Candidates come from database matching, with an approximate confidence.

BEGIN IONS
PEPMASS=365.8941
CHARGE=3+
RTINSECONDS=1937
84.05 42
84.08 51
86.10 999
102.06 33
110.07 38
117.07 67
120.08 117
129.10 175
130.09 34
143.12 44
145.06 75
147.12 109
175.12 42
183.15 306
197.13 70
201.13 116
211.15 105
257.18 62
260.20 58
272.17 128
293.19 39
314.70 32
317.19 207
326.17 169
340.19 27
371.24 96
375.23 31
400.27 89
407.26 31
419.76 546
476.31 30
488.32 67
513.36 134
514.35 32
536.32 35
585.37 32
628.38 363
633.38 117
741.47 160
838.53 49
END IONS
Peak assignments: y1 +R = 175.12; y2 +P = 272.17; y3 +K = 400.27; y4 +I = 513.36; y4 2+ = 257.18; y5 +D = 628.38; y5 2+ = 314.70; y6 +L = 741.47; y6 2+ = 371.24; y7 +P = 838.53; y7 2+ = 419.76; y8 2+ +L = 476.31; b2 +SG = 145.06; a2 = 117.07; internal LP-CO = 183.15; internal LP = 211.15; internal PLD = 326.17; imm K-NH3 = 84.08; imm L/I = 86.10
Top hit: SGLPLDIKPR (confidence 0.99)
Modified residues: none
Elemental formula: C49H86N14O14
Monoisotopic mass: 1094.6448 Da
Precursor error: +14.3 ppm
Intensity explained: 71%
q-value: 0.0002
Protein: RNA-binding protein with multiple splicing (RBPMS, Q93062)
Observed mass: 1094.660 Da
Cleavage: one end was not made by the enzyme
Order not shown by the fragments: S1-G2

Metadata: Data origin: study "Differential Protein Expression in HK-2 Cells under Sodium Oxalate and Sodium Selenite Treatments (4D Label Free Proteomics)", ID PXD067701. The sample originates from Homo sapiens. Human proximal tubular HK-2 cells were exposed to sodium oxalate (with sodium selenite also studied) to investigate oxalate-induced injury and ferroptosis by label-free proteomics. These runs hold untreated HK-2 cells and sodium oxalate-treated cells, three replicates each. Sample conditions: strain: HK-2; material: cells. The sample was digested using trypsin. Fragmentation by HCD; spectra measured on Q Exactive.